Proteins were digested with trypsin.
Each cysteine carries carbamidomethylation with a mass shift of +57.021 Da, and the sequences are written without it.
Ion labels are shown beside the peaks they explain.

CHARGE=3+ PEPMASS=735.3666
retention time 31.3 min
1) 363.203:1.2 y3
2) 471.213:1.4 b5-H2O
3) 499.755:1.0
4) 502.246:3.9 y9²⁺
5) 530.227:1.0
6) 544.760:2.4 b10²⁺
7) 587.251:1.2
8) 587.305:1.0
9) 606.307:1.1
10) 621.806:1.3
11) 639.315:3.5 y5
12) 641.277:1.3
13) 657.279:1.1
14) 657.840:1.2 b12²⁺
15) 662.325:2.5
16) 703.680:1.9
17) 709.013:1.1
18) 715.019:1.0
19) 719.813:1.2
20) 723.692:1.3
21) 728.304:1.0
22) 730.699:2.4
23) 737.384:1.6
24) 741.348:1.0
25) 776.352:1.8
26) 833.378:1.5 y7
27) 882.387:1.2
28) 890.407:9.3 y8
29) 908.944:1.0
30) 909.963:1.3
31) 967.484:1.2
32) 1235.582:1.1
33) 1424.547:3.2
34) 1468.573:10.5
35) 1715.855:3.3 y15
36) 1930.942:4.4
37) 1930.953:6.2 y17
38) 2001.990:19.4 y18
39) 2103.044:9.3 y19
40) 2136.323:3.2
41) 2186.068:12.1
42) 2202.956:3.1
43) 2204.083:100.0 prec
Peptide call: TTANTNEDKLILGGHEFTSR (0.99)
Chemical formula: C93H150N28O34
Matched intensity: 70%
Backbone bonds with an ion: 10 of 19
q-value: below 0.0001
Neutral mass: 2203.078 Da
Order not shown by the fragments: N4-T5, N6-L10, G14-H15, E16-F17, T18-R20